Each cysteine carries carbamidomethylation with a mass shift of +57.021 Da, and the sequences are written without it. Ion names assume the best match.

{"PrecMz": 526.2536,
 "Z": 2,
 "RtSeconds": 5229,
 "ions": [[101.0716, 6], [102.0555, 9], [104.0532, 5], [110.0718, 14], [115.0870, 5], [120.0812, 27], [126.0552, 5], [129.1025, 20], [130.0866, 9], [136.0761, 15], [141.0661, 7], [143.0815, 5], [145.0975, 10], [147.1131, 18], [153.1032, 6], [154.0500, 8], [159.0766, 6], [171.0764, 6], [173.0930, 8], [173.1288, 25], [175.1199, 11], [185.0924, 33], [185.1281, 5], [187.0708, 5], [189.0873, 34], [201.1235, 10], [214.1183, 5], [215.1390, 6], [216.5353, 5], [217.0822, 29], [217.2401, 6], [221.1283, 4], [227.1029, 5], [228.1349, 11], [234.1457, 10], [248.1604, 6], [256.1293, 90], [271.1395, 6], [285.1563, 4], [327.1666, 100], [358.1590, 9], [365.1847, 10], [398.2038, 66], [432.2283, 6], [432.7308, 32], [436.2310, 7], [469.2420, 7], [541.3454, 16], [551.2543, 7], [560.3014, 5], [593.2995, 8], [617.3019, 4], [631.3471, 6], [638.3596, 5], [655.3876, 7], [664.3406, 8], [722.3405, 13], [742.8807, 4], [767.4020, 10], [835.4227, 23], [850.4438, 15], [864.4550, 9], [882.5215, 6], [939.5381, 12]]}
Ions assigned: y1 +K = 147.1131, y2 +S = 234.1457, y3 +M = 365.1847, y5 +DI = 593.2995, y6 +E = 722.3405, y7 +L = 835.4227, b2 +SE = 217.0822, y1-H2O = 129.1025, y1-NH3 = 130.0866, a2 = 189.0873, Imm-E = 102.0555, Imm-M = 104.0532
Call: SELEDIMSK 99%
Mods: none | Molecular formula: C43H74N10O18S | Theoretical neutral mass: 1050.4903 Da | Precursor error: +2.2 ppm | Matched intensity: 21% | Backbone bonds with an ion: 6 of 8 | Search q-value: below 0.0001 | Stretches of unproven order: S1-E2, D5-I6

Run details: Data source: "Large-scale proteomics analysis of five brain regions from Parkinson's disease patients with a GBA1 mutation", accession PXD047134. The sample was sourced from Homo sapiens. Sample details: material: brain tissue; clinical group: idiopathic Parkinson's disease. Protease: trypsin. Tandem mass spectra were obtained on Q Exactive HF by means of HCD fragmentation.